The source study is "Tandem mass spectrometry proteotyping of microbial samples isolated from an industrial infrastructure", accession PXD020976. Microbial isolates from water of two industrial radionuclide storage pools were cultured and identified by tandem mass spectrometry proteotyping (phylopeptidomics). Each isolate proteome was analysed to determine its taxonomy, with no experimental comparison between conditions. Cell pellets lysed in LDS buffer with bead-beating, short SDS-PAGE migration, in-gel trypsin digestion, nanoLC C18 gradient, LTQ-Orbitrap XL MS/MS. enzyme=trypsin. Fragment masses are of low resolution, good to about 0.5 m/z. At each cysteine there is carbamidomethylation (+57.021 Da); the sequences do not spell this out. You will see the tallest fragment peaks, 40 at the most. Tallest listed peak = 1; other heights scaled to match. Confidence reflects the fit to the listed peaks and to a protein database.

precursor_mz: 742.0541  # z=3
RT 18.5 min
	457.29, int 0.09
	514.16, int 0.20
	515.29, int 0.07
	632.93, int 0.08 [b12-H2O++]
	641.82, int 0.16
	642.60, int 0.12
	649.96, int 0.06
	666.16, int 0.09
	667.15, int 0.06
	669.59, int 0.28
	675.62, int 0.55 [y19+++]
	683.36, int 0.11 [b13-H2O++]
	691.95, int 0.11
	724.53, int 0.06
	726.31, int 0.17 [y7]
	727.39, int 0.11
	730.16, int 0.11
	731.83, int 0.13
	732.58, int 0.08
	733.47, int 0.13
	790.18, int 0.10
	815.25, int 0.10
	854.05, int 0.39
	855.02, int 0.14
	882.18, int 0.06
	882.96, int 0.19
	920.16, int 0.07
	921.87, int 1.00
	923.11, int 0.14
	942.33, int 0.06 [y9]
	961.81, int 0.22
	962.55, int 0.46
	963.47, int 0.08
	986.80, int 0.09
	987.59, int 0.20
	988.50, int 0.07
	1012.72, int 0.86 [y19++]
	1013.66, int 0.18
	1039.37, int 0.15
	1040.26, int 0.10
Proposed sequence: TVTPVDVGRDELTDPNSPLAK
ID confidence: 90%
Molecular formula: C95H158N26O35
Precursor error: +1.0 ppm
Backbone bonds with an ion: 3 of 20
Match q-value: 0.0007
Protein match: Peptidoglycan-associated lipoprotein (pal, A0A2N4TX27)
Observed mass: 2223.140 Da